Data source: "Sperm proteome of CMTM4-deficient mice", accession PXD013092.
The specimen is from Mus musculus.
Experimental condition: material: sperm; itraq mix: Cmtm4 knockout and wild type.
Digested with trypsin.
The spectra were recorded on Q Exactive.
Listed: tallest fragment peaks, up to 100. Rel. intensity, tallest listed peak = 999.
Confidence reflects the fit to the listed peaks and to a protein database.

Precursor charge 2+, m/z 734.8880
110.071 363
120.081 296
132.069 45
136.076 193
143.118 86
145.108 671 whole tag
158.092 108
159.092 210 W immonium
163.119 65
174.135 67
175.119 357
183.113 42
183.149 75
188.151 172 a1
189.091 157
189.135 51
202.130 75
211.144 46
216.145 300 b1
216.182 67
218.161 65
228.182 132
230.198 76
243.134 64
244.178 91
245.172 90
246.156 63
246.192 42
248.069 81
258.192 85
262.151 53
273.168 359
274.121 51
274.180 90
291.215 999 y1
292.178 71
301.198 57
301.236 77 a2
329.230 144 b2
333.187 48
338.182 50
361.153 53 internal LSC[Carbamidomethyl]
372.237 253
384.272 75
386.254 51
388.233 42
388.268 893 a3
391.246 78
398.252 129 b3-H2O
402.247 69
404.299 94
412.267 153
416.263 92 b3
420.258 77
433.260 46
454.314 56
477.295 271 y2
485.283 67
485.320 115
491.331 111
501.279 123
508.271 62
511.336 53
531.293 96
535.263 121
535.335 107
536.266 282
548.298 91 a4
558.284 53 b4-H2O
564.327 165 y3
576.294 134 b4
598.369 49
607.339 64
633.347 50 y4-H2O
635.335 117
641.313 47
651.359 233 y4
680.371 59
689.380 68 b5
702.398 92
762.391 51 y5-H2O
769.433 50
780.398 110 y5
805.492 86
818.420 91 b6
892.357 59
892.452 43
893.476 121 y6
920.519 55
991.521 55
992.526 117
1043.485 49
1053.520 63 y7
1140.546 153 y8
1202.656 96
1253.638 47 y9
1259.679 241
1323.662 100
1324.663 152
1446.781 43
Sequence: [iTRAQ4plex]-ALSC[Carbamidomethyl]LESSWK[iTRAQ4plex]
Conf.: 0.99
Other candidates: -
PTMs: an iTRAQ 4-plex tag on the N-terminus, carbamidomethylation on C4 and an iTRAQ 4-plex tag on K10
Theoretical neutral mass: 1467.7635 Da
Explained intensity: 42%
Bonds covered: 9 of 9
Neutral mass: 1467.761 Da